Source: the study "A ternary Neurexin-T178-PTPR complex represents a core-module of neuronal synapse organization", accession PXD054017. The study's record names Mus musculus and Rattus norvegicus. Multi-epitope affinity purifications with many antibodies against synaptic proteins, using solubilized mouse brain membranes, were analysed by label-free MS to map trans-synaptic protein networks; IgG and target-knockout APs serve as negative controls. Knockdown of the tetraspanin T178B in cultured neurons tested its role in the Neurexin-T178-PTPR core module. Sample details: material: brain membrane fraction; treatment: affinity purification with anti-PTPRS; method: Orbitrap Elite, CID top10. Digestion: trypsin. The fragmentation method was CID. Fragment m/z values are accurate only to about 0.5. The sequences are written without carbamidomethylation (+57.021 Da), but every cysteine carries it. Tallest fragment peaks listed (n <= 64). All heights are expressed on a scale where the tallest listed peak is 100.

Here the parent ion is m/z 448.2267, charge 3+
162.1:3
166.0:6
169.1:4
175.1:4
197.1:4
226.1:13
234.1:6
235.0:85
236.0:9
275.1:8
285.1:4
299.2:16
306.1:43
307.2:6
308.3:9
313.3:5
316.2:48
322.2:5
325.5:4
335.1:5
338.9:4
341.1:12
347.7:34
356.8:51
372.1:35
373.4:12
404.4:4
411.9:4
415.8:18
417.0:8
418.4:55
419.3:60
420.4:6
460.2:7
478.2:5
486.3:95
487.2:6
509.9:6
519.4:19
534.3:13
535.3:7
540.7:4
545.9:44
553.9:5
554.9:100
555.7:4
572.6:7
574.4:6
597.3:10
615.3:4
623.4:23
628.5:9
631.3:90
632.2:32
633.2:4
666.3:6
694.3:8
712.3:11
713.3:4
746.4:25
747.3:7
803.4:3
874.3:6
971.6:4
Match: PHHPKDPVEMR
Confidence: 0.99
Modified residues: none | Calculated monoisotopic mass: 1341.6612 Da | Intensity explained: 69% | Cleavage: one end was not made by the enzyme
Identified fragments:
162.1:3 <unassigned>
166.0:6 <unassigned>
169.1:4 <unassigned>
175.1:4 <y1>
197.1:4 <unassigned>
226.1:13 <b4-H2O++>
234.1:6 <unassigned>
235.0:85 <b2>
236.0:9 <unassigned>
275.1:8 <unassigned>
285.1:4 <unassigned>
299.2:16 <b5++>
306.1:43 <y2>
307.2:6 <unassigned>
308.3:9 <unassigned>
313.3:5 <unassigned>
316.2:48 <y5++>
322.2:5 <unassigned>
325.5:4 <unassigned>
335.1:5 <unassigned>
338.9:4 <unassigned>
341.1:12 <unassigned>
347.7:34 <b6-H2O++>
356.8:51 <b6++>
372.1:35 <b3>
373.4:12 <y6++>
404.4:4 <unassigned>
411.9:4 <unassigned>
415.8:18 <y10+++>
417.0:8 <unassigned>
418.4:55 <unassigned>
419.3:60 <unassigned>
420.4:6 <unassigned>
460.2:7 <unassigned>
478.2:5 <unassigned>
486.3:95 <y8++>
487.2:6 <unassigned>
509.9:6 <unassigned>
519.4:19 <b9++>
534.3:13 <y4>
535.3:7 <unassigned>
540.7:4 <unassigned>
545.9:44 <unassigned>
553.9:5 <unassigned>
554.9:100 <y9++>
555.7:4 <unassigned>
572.6:7 <unassigned>
574.4:6 <unassigned>
597.3:10 <b5>
615.3:4 <unassigned>
623.4:23 <y10++>
628.5:9 <unassigned>
631.3:90 <y5>
632.2:32 <y5 iso1>
633.2:4 <unassigned>
666.3:6 <unassigned>
694.3:8 <b6-H2O>
712.3:11 <b6>
713.3:4 <b6 iso1>
746.4:25 <y6>
747.3:7 <y6 iso1>
803.4:3 <unassigned>
874.3:6 <y7>
971.6:4 <unassigned>